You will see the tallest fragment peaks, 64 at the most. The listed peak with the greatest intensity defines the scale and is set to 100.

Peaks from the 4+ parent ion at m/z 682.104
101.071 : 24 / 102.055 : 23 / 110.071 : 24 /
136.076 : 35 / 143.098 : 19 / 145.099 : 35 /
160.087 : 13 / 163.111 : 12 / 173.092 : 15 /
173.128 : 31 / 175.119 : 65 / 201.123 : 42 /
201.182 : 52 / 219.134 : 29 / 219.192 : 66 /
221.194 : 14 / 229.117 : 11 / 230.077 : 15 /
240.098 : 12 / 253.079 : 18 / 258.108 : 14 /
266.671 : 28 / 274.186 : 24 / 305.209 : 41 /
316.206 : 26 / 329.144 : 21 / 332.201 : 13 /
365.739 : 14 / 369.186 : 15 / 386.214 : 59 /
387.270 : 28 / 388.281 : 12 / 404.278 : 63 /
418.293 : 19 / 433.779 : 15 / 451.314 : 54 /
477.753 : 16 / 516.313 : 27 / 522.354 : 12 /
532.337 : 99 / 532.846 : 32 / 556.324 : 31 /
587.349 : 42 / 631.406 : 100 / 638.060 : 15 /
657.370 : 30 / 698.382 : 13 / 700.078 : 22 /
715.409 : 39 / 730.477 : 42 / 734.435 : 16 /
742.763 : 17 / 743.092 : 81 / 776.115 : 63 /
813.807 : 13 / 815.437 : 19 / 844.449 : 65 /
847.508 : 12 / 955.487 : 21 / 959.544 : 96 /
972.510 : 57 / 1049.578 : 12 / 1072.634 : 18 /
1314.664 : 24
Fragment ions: 175.119 -> y1 +R; 386.214 -> y3 +PN; 556.324 -> y5 +GI; 657.370 -> y6 +T; 815.437 -> y8 +SA; 332.201 -> b3++ +TK[iTRAQ8plex]E; 734.435 -> b4 +A; 847.508 -> b5 +L; 369.186 -> y3-NH3; 102.055 -> Imm-E
Call: TK[iTRAQ8plex]EALGGADSGLTEFESATGIPNR
Probability correct: 0.90
Modified residues: an iTRAQ 8-plex tag on K2
Matched intensity: 14%
Bond coverage: 8 of 23
Precursor neutral mass: 2724.387 Da

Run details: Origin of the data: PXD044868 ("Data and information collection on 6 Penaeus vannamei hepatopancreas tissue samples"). The material is from Penaeus vannamei. Sample details: material: hepatopancreas; treatment: white spot syndrome virus infection; time: 12 h post infection. Digest: trypsin. The experiment used Q Exactive HF as its mass spectrometer.